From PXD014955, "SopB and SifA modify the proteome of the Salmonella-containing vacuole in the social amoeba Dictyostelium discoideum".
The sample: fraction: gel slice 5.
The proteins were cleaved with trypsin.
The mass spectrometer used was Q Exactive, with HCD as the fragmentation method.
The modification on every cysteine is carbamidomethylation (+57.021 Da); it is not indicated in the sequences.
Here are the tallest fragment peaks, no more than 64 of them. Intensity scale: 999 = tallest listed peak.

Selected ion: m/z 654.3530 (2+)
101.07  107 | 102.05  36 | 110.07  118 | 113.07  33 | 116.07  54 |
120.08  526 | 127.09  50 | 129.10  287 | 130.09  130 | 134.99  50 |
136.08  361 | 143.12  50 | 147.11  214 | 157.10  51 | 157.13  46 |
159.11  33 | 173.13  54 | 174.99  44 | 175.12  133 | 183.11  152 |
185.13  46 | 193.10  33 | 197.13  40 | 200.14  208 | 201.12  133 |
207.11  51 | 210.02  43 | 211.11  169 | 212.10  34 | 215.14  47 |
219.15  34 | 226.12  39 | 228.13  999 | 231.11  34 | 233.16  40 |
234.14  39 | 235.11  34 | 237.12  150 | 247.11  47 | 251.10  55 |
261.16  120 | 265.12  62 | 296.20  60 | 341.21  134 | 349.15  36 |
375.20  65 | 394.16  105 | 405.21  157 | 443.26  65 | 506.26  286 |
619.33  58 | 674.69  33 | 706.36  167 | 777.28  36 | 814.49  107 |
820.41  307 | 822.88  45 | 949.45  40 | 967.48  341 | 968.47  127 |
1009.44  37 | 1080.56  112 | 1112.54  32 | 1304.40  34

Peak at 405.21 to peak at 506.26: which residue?
The distance between the peaks is 101.05, which fits the residue mass of threonine (T), 101.05.

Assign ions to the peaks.
147.11 (y1), 261.16 (y2), 405.21 (y4), 506.26 (y5), 619.33 (y6), 706.36 (y7), 820.41 (y8), 967.48 (y9), 1080.56 (y10), 228.13 (b2), 341.21 (b3), 129.10 (y1-H2O), 130.09 (y1-NH3), 949.45 (y9-H2O), 211.11 (b2-NH3), 200.14 (a2), 173.13 (internal SI-CO), 183.11 (internal SI-H2O), 197.13 (internal IT-H2O), 201.12 (internal SI), 215.14 (internal IT), 349.15 (internal FNS), 375.20 (internal NLF), 120.08 (F immonium)

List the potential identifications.
#1 LNLFNSITGSNK (very high, 99%)

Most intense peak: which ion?
m/z 228.13 represents b2, namely the first 2 residues (LN), charge 1+.